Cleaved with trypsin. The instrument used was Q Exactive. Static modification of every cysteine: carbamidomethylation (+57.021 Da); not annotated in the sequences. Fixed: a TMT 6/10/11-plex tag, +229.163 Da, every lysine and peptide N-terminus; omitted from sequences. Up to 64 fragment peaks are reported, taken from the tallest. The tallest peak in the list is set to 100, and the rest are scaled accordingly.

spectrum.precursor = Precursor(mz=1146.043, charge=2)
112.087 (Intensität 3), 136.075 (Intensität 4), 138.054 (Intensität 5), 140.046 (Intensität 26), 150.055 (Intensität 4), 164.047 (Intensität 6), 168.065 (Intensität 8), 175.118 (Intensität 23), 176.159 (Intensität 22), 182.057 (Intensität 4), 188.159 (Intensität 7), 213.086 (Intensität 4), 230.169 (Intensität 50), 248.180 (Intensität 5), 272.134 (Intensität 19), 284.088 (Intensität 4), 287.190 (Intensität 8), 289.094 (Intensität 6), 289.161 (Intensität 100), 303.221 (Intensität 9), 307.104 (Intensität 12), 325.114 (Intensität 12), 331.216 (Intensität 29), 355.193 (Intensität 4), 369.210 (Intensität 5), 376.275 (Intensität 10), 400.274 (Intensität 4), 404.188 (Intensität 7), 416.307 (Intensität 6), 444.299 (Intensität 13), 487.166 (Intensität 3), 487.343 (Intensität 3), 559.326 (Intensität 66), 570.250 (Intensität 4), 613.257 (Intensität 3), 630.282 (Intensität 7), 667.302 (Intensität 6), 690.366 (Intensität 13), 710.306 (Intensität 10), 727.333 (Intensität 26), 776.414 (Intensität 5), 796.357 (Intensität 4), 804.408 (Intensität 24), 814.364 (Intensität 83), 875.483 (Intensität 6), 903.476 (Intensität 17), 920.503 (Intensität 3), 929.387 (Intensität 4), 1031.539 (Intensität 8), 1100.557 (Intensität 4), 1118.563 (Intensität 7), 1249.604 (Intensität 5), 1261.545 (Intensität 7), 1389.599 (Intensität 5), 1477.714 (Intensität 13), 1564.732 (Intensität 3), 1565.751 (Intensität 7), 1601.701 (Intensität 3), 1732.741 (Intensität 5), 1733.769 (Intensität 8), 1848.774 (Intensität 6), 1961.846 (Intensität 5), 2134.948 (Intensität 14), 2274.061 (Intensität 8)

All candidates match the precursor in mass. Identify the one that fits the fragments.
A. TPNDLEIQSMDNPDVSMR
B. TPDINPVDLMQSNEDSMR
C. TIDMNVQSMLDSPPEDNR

C, i.e. TIDMNVQSMLDSPPEDNR. b and y ions matched: 2 for A, 2 for B and 20 for C.

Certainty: 99%
Assigned peaks:
- y1+, 175.118
- y2+, 289.161
- y3+, 404.188
- y5+, 630.282
- y6+, 727.333
- y7+, 814.364
- y8+, 929.387
- y14+, 1601.701
- y15+, 1732.741
- b1+, 331.216
- b2+, 444.299
- b3+, 559.326
- b4+, 690.366
- b5+, 804.408
- b6+, 903.476
- b7+, 1031.539
- b8+, 1118.563
- b9+, 1249.604
- b11+, 1477.714
- b12+, 1564.732
- y2-NH3+, 272.134
- y5-NH3+, 613.257
- y6-NH3+, 710.306
- y7-H2O+, 796.357
- b8-H2O+, 1100.557
- a1+, 303.221
- a2+, 416.307
- a5+, 776.414
- a6+, 875.483
- imm(R-NH3), 112.087
- tag ion, 230.169